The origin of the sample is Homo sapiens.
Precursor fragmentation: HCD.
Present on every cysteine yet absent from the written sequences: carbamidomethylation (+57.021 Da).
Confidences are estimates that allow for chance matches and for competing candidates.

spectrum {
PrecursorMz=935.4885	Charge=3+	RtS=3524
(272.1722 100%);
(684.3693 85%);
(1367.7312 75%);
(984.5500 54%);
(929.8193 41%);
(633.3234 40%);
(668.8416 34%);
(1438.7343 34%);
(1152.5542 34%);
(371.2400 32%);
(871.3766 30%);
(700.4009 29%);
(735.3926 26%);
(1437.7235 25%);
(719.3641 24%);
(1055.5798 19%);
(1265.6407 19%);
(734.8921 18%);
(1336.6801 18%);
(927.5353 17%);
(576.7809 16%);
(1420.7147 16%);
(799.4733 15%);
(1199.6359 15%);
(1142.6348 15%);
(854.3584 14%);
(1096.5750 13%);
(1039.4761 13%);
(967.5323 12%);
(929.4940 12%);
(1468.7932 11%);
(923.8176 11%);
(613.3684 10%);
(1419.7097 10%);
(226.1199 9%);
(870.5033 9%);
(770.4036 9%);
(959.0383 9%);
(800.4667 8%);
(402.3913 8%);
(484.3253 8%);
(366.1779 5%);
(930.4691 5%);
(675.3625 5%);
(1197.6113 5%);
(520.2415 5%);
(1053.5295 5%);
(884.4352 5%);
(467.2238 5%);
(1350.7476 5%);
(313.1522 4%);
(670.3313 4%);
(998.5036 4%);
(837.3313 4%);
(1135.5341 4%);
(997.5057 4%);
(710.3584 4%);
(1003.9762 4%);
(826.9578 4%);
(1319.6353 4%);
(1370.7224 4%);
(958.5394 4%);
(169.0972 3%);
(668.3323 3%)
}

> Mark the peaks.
[(272.1722, "y2 +PR"), (371.2400, "y3 +V"), (484.3253, "y4 +L"), (613.3684, "y5 +E"), (700.4009, "y6 +S"), (799.4733, "y7 +V"), (870.5033, "y8 +A"), (927.5353, "y9 +G"), (984.5500, "y10 +G"), (1055.5798, "y11 +A"), (1142.6348, "y12 +S"), (1199.6359, "y13 +G"), (1367.7312, "y15 +PA"), (684.3693, "y15++"), (1468.7932, "y16 +T"), (734.8921, "y16++"), (770.4036, "y17++ +A"), (826.9578, "y18++ +L"), (967.5323, "y21++ +PAL"), (871.3766, "b8"), (1039.4761, "b10 +PA"), (1152.5542, "b11 +L"), (1265.6407, "b12 +L"), (1336.6801, "b13 +A"), (1437.7235, "b14 +T"), (675.3625, "y15-H2O++"), (958.5394, "y21-H2O++"), (959.0383, "y21-NH3++"), (854.3584, "b8-NH3"), (1135.5341, "b11-NH3"), (1319.6353, "b13-NH3"), (1419.7097, "b14-H2O"), (1420.7147, "b14-NH3"), (929.4940, "precursor-H2O+++"), (929.8193, "precursor-NH3+++"), (169.0972, "AP internal"), (226.1199, "PAG internal"), (313.1522, "PAGS internal"), (735.3926, "y16++ 13C"), (1438.7343, "b14 13C")]

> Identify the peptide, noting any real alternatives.
VLDENDNAPALLATPAGSAGGAVSELVPR
Probability correct: 99%

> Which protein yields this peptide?
Protocadherin alpha-12 (PCDHA12, Q9UN75), residues 555 to 583.

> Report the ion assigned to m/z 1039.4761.
The ion at m/z 1039.4761 is b10, corresponding to the first 10 residues (VLDENDNAPA), charge 1+.